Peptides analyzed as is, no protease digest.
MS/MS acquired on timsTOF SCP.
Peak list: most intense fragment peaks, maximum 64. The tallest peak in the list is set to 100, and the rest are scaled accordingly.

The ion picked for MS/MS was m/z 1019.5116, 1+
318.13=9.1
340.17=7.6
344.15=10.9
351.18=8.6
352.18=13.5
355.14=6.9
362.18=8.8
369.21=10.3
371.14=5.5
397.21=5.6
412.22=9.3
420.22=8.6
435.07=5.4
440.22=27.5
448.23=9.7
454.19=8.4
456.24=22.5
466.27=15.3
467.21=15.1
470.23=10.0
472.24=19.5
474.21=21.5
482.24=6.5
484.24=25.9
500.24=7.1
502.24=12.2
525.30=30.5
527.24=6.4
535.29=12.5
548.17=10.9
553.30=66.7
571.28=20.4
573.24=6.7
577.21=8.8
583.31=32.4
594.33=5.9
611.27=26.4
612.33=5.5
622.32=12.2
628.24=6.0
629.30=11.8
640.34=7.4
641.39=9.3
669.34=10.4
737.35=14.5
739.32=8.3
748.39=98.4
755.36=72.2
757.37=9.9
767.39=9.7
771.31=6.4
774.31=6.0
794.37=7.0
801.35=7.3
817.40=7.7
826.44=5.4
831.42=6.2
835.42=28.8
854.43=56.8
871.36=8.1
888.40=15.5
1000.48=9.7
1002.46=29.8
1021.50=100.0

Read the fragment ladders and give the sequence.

For the precursor at m/z 1019.5116 in charge state 1+, the neutral mass is 1018.504 Da.

The y ions, taken from the C-terminus, build up from water plus a proton (19.018):
y 467.21: +448.19 = a gap (residues unknown)
y 748.39: +281.18 = a gap (residues unknown)
y 835.42: +87.03 = S
From the last y ion up to MH+: 184.09 = perhaps P + S (order unknown)

b series | from N-terminus | start H+ (1.007):
b 440.22: +439.21 = a gap (residues unknown)
b 553.30: +113.08 = L/I
b 640.34: +87.04 = S
b 755.36: +115.02 = D
b 854.43: +99.07 = V
Beyond the last b ion, up to the whole peptide (MH+, less water): 147.07 = F

b 440.22 plus y 748.39 differs from the neutral mass plus two protons by 168.09 = perhaps A + P (order unknown)

Combined: <gap 184.09>S<gap 168.09>LSDVF. These steps give only the mass of each gap. L is written for L/I.

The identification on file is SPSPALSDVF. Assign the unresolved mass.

Gap 184.09 -> SP (184.085)
Gap 168.09 -> PA (168.090)
Peptide mass: 1018.497 Da (calculated).

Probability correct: 99%
Annotated peaks:
* 369.21 = int SPAL
* 412.22 = a5
* 440.22 = b5
* 466.27 = int PSPAL
* 467.21 = y4
* 484.24 = int PALSD
* 525.30 = a6
* 535.29 = b6-H2O
* 553.30 = b6
* 583.31 = int PALSDV
* 612.33 = a7
* 622.32 = b7-H2O
* 640.34 = b7
* 737.35 = b8-H2O
* 748.39 = y7
* 755.36 = b8
* 817.40 = y8-H2O
* 826.44 = a9
* 835.42 = y8
* 854.43 = b9